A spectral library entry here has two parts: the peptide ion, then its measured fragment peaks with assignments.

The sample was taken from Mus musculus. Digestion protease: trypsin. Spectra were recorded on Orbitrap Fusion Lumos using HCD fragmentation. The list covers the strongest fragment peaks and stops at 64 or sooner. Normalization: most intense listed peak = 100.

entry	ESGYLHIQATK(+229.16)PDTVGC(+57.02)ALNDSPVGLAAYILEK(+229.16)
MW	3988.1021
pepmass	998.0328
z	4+
ProductMz,rel. int.,Ion
136.076,14.9,immonium Y
169.133,19.3,internal PV-CO
178.203,19.5,
197.128,8.0,internal PV
230.170,21.6,tag ion
242.150,5.2,internal IQ
249.160,5.1,
254.150,18.0,internal PVG
339.239,5.1,
367.234,4.7,internal PVGL
376.276,53.8,y1
438.271,4.5,internal PVGLA
487.308,8.3,y2-H2O
505.318,72.0,y2
618.403,100.0,y3
658.409,5.3,internal QATK(+229.16)
659.315,5.6,a6
669.298,7.0,b6-H2O
687.310,22.5,b6
720.397,10.6,b11-H2O++
729.401,10.0,b11++
729.903,10.5,b11++ 13C
731.487,50.7,y4
782.384,5.0,b7-H2O
800.394,14.9,b7
835.441,5.7,b13++
835.943,6.8,b13++ 13C
857.424,4.5,
894.549,45.0,y5
926.494,5.7,b15-H2O++
926.995,7.4,b15-NH3++
928.452,5.9,b8
935.498,7.5,b15++
936.000,14.4,b15++ 13C
965.586,33.9,y6
968.343,8.4,
968.509,9.9,
1030.529,4.5,
1034.540,7.4,
1035.520,7.1,b17-NH3++
1036.623,22.8,y7
1044.027,7.2,b17++
1044.527,10.7,b17++ 13C
1066.048,6.0,
1070.537,6.3,b18-H2O++
1071.039,11.4,b18-NH3++
1079.544,19.8,b18++
1127.581,5.5,b19-NH3++
1136.085,12.3,b19++
1193.110,6.7,b20++
1206.728,6.3,y9
1242.115,8.5,b21-NH3++
1250.621,8.8,b21++
1251.123,15.7,b21++ 13C
1276.128,5.1,
1276.625,10.3,
1285.132,15.0,b22-H2O++
1285.632,29.5,b22-NH3++
1294.137,13.4,b22++
1294.638,36.9,b22++ 13C
1402.849,4.6,y11
1421.208,6.6,
1440.787,4.9,
1457.792,11.2,b11
$$$$
Assignment confidence: 99%

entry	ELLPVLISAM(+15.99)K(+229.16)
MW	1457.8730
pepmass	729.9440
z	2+
ProductMz,rel. int.,Ion
120.081,28.9,
136.076,14.7,
159.092,6.0,
169.133,49.0,
175.119,4.5,
178.203,26.4,
183.149,4.2,
187.144,4.4,
197.128,63.0,
199.181,6.7,
210.025,5.4,
211.144,6.8,
212.103,17.5,
215.139,49.7,a2
225.123,8.4,b2-H2O
230.170,44.1,tag ion
243.134,29.1,b2
245.095,6.6,
273.213,4.8,
301.243,4.1,
310.212,55.0,internal LPV
316.132,3.9,
338.207,4.8,b3-H2O
356.218,4.9,b3
376.276,66.3,y1
395.301,9.0,
419.240,5.1,
423.297,8.4,internal LLPV
425.182,4.2,
439.255,7.4,
459.313,24.7,y2-CH4SO
463.307,10.3,
473.329,4.7,
489.359,5.6,
505.318,19.3,
523.311,13.1,y2
530.350,28.4,y3-CH4SO
534.345,7.1,
545.235,4.2,
552.339,8.1,b5
586.412,4.0,
594.348,14.8,y3
617.382,100.0,y4-CH4SO
652.386,31.2,
681.380,59.1,y4
717.362,7.0,
765.470,13.0,
794.463,29.2,y5
804.504,4.2,
806.429,8.8,
817.495,4.0,
830.443,6.0,
831.447,6.0,
834.425,6.0,
843.549,38.5,y6-CH4SO
866.519,6.3,
907.547,19.5,y6
935.472,22.0,
942.616,10.6,y7-CH4SO
963.466,22.2,
1006.613,6.3,y7
1039.669,48.5,y8-CH4SO
1103.667,12.3,y8
1174.562,5.5,
$$$$
Assignment confidence: 99%

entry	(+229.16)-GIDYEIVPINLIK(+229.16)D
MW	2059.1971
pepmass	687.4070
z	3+
ProductMz,rel. int.,Ion
120.081,3.7,
136.076,7.6,immonium Y
141.102,1.7,
145.097,2.9,
173.092,2.8,
178.201,51.6,
178.208,2.7,
183.149,21.9,internal PI-CO
197.128,2.0,internal VP
200.139,3.2,internal IN-CO
211.144,8.5,internal PI
228.134,4.5,internal IN
230.170,21.4,tag ion
279.098,1.8,internal DY
287.192,3.2,b1
325.187,18.0,internal PIN
343.255,1.8,
372.281,2.7,a2
376.276,19.0,
386.259,3.7,
400.276,3.8,b2
410.276,4.8,
433.297,2.4,
438.271,8.3,internal PINL
471.349,2.5,internal IK(+229.16)
473.328,2.2,
475.345,4.6,
477.323,7.0,
489.360,2.0,
490.322,1.7,
491.303,33.2,y2
499.343,1.7,
515.303,29.9,b3
576.392,5.3,
589.392,1.6,
604.387,24.1,y3
622.415,2.3,
650.372,2.0,a4
678.366,17.1,b4
698.476,3.7,internal NLIK(+229.16)
717.471,9.7,y4
718.432,2.0,
779.414,16.0,a5
807.409,100.0,b5
814.489,3.4,y5-NH3
831.513,21.4,y5
842.482,2.5,
847.477,3.5,
851.518,1.9,
866.481,2.7,
892.498,9.6,a6
908.612,5.3,internal PINLIK(+229.16)
916.501,3.6,
920.493,42.6,b6
934.509,5.2,
944.596,4.3,y6
956.573,1.9,
991.563,2.3,a7
1019.561,18.0,b7
1025.627,2.3,
1041.651,22.1,y7
1042.653,22.4,y7 13C
1217.649,2.0,
1810.079,1.7,
$$$$
Assignment confidence: 99%